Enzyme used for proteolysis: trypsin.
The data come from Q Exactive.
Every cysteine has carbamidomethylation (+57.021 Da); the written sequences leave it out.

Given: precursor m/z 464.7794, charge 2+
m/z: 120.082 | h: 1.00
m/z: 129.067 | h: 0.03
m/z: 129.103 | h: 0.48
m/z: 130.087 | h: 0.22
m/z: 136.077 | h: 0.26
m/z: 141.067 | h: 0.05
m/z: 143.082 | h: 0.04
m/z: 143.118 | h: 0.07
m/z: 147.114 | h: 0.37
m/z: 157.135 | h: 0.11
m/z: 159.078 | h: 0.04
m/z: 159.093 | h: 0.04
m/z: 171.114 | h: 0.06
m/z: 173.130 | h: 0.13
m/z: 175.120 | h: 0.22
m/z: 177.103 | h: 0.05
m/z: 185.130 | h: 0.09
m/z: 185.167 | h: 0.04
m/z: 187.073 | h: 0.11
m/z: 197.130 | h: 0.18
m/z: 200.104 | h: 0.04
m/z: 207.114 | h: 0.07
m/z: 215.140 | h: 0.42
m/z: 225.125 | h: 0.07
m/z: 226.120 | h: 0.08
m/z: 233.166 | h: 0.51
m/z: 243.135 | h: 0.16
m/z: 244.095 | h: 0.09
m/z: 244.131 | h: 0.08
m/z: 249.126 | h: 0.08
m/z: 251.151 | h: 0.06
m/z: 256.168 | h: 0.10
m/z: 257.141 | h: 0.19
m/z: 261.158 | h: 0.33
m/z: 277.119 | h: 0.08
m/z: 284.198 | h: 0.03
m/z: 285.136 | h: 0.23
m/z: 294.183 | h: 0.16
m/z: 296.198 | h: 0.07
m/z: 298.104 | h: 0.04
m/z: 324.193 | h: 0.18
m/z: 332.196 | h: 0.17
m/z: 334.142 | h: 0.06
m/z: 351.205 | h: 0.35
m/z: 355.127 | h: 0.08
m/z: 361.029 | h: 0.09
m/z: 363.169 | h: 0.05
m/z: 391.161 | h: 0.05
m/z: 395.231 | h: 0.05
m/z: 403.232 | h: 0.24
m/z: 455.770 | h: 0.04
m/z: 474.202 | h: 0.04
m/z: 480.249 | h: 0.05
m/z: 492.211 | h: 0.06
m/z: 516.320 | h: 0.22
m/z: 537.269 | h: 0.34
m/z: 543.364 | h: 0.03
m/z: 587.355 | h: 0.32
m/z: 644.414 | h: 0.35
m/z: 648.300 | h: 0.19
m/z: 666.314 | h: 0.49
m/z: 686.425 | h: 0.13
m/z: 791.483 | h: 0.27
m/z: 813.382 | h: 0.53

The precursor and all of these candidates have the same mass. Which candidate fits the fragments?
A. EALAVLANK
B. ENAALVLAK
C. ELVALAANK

The answer is C.

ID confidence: high
Explained peaks: y1-H2O 129.103 | y1-NH3 130.087 | y1 147.114 | a2 215.140 | b2-H2O 225.125 | b2 243.135 | y2-NH3 244.131 | int. ALA 256.168 | y2 261.158 | int. LVA 284.198 | y6^2 294.183 | b3-H2O 324.193 | y3 332.196 | b4-H2O 395.231 | y4 403.232 | precursor-H2O^2 455.770 | y5 516.320 | y6 587.355 | y7 686.425